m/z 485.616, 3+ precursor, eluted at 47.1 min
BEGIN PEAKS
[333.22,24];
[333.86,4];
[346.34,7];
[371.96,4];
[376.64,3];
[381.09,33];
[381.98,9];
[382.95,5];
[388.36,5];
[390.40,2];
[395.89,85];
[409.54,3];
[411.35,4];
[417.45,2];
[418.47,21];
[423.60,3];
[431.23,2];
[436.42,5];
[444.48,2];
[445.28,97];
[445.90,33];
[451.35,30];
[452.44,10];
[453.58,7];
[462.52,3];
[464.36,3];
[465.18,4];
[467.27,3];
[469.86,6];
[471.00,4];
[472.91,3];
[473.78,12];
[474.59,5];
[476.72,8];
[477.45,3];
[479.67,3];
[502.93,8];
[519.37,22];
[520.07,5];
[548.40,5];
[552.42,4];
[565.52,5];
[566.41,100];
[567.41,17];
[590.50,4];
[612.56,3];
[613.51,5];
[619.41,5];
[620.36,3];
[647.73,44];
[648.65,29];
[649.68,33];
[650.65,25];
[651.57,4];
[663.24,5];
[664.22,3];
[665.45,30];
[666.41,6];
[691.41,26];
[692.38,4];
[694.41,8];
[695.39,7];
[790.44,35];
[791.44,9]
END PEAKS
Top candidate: [TMTpro]-EQEVVDK[TMTpro]
How sure: 90%
Modified residues: a TMTpro tag on the N-terminus and a TMTpro tag on K7; Calculated mass: 1453.8274 Da; Backbone bonds with an ion: 4 of 6; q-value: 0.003; From protein: Protein S100-B (S100b, P04631); Protein positions: 50-56; Taxon: Rattus norvegicus; Order not fixed by the main ion series: E1-E3
Fragment matches: 451.35 [y1 +K[TMTpro]], 566.41 [y2 +D], 665.45 [y3 +V], 333.22 [y3^2+], 691.41 [b3 +[TMTpro]-EQE], 790.44 [b4 +V], 395.89 [b4^2+], 445.28 [b5^2+ +V], 548.40 [y2-H2O], 452.44 [y1 isotope], 567.41 [y2 isotope], 666.41 [y3 isotope], 692.38 [b3 isotope], 791.44 [b4 isotope]

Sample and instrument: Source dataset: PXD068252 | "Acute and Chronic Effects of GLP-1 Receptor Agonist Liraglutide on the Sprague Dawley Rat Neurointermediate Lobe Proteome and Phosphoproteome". Species of origin: Rattus norvegicus. Enzymatic digestion was performed using trypsin. Data were collected with CID fragmentation on Orbitrap Fusion Lumos. The fragment scans are low resolution (about ±0.5 m/z).